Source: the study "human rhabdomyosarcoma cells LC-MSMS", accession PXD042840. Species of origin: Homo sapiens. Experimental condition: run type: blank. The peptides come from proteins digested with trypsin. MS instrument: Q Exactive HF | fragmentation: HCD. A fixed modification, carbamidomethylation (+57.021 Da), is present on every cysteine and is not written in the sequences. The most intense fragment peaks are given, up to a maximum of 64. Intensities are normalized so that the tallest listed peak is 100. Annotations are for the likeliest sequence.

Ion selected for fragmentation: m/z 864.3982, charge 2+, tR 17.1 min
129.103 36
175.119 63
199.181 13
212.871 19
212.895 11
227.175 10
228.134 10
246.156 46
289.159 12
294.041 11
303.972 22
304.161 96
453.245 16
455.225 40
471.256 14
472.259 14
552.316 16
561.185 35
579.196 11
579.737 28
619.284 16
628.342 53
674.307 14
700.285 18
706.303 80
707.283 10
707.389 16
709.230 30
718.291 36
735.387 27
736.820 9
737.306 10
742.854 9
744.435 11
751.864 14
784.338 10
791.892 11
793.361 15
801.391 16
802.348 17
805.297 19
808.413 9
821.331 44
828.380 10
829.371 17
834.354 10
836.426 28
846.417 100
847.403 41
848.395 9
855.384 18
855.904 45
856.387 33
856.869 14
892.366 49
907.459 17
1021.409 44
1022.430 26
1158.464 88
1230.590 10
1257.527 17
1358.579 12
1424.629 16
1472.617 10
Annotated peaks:
y1: 175.119
y2: 304.161
y6: 706.303
y7: 821.331
y8: 892.366
y9: 1021.409
y10: 1158.464
y10^2: 579.737
y11: 1257.527
y12: 1358.579
y13: 1472.617
y13^2: 736.820
y14^2: 793.361
b5: 471.256
b7: 707.389
b8: 836.426
b9: 907.459
b14: 1424.629
b5-H2O: 453.245
b6-H2O: 552.316
parent-H2O^2: 855.384
LN internal: 228.134
Likeliest peptide: AALNTVHEAN[Deamidated]GTEDER
Confidence in the match: 95%
Not ruled out: none
Formula: C69H110N22O30; Matched intensity: 43%; Cleavages seen: 11 of 15; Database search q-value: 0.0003; From protein: LIM and senescent cell antigen-like-containing domain protein 3 (LIMS3, P0CW19); Position in protein: 21-36; Order not fixed by the main ion series: G11-D14